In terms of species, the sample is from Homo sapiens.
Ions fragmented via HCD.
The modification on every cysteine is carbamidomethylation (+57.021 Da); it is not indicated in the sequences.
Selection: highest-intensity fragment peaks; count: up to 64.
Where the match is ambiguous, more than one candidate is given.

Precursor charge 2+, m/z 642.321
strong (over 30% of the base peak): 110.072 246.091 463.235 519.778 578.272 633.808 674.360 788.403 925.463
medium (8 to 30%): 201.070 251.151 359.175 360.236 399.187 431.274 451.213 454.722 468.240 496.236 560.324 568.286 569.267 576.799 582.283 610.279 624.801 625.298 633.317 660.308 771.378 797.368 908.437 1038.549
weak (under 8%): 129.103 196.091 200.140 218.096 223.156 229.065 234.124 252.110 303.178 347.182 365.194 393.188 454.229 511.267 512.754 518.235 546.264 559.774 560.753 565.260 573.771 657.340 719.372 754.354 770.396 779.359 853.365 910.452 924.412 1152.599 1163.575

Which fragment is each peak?
* 788.403 = y7
* 463.235 = y8(2+)
* 246.091 = b2
* 925.463 = y8
* 633.808 = parent-17(2+)
* 110.072 = immonium H
* 519.778 = y9(2+)
* 674.360 = y6
* 582.283 = a5
* 576.799 = y10(2+)
* 468.240 = a4
* 496.236 = b4
* 771.378 = y7-17
* 431.274 = y4
* 1038.549 = y9
* 633.317 = parent-18(2+)
* 569.267 = b10(2+)
* 454.722 = y8-17(2+)
* 251.151 = internal LH
* 359.175 = b3
* 360.236 = y3
* 908.437 = y8-17
* 610.279 = b5
* 568.286 = y10-17(2+)
* 229.065 = b2-17
* 853.365 = b7
* 511.267 = y9-17(2+)
* 252.110 = internal HN
* 454.229 = y8-18(2+)
* 657.340 = y6-17
* 223.156 = internal LH-28
* 1152.599 = y10
* 770.396 = y7-18
* 129.103 = y1-18
* 365.194 = internal NLH
* 218.096 = a2
* 560.753 = b10-17(2+)

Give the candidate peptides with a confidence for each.
MNLHNNEAGRK [secure, 99%]

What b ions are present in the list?
b2, b3, b4, b5, b7 and b10.

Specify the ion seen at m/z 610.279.
Ion b5 is the peak at m/z 610.279: the first 5 residues (MNLHN), charge 1+.